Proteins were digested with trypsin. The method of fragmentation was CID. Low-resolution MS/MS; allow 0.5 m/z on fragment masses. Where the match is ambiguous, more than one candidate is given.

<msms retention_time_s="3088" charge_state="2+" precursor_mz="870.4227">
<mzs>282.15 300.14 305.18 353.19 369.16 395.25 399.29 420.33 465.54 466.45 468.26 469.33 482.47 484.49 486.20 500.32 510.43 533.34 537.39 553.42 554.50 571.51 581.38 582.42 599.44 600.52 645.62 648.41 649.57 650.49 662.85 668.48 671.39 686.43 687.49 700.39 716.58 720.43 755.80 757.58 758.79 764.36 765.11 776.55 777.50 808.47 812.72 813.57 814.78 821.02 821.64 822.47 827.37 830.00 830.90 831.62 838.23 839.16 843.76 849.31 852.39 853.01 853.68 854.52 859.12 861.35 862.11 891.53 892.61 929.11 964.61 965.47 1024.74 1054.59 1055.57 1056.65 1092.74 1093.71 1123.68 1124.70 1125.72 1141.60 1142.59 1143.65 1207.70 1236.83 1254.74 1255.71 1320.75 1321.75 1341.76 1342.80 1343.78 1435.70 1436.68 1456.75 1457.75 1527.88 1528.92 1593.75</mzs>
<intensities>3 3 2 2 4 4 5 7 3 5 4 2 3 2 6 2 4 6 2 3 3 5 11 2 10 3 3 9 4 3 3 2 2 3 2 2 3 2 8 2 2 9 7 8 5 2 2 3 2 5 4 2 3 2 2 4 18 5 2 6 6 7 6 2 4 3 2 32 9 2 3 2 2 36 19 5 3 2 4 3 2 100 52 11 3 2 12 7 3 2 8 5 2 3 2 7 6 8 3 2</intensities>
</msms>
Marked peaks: y3 305.18, y4 420.33, y5 533.34, y6 648.41, y7 776.55, y8 891.53, y9 1054.59, y10 1141.60, y11 1254.74, y12 1341.76, y12++ 671.39, y13 1456.75, y14 1527.88, y14++ 764.36, y15++ 821.02, b4 399.29, b6 599.44, b7 686.43, b9 964.61, b10 1092.74, b11 1207.70, b12 1320.75, b13 1435.70, b15 1593.75, y10-H2O 1123.68, b5-H2O 468.26, b6-H2O 581.38, b7-H2O 668.48, b8-H2O 831.62, b5-H2O isotope 469.33, b6-H2O isotope 582.42, b6 isotope 600.52, y6 isotope 649.57, y7 isotope 777.50, y8 isotope 892.61, b9 isotope 965.47, y9 isotope 1055.57, b10 isotope 1093.71, y10-H2O isotope 1124.70, y10 isotope 1142.59, y11 isotope 1255.71, b12 isotope 1321.75, y12 isotope 1342.80, b13 isotope 1436.68, y13 isotope 1457.75, y14 isotope 1528.92
Possible identities:
  VLADSISYDQDLDSAK: 0.99
Mods: none
Theoretical neutral mass: 1738.8261 Da
Matched intensity: 69%
Backbone bonds with an ion: 14 of 15
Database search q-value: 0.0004
Taxon: Butyrivibrio fibrisolvens